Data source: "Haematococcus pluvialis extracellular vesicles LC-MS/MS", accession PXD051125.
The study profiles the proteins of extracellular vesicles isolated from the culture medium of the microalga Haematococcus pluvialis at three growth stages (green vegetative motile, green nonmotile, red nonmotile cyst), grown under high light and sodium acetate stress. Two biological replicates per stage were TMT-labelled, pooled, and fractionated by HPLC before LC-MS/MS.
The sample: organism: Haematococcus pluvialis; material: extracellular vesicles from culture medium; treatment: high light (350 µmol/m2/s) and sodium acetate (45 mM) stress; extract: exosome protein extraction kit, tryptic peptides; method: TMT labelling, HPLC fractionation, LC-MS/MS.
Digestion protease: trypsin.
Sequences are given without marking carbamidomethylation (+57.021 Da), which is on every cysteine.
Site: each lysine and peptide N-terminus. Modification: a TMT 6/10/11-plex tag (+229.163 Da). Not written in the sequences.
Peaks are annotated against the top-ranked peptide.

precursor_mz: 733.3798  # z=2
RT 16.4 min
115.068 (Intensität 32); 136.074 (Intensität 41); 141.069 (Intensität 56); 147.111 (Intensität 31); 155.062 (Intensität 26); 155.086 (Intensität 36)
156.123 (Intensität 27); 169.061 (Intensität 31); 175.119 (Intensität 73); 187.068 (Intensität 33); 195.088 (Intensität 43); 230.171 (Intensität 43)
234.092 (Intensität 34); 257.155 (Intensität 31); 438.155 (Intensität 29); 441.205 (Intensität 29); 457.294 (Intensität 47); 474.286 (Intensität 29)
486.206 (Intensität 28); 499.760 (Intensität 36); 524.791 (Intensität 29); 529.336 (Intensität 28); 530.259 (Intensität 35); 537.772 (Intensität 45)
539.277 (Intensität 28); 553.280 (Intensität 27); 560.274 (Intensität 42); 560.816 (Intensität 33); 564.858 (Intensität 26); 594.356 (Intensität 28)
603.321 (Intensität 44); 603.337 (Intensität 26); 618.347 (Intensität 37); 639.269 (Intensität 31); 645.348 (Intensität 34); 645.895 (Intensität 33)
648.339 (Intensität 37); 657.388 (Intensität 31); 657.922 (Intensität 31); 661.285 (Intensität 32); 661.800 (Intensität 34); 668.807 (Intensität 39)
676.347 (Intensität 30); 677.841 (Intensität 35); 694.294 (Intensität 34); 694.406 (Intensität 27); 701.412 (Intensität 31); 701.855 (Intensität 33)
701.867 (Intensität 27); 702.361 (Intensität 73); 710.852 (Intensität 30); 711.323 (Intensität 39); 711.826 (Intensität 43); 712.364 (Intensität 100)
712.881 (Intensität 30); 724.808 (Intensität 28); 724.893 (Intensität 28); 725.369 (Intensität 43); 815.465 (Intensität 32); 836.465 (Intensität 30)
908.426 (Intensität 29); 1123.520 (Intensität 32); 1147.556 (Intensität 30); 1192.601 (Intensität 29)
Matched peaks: 175.119 (y1 +R), 560.274 (y5), 908.426 (y8 +YNA), 1123.520 (y10 +SQ), 136.074 (Imm-Y), 230.171 (whole tag)
Ranking:
1) ISQYNAQGEAR [45%]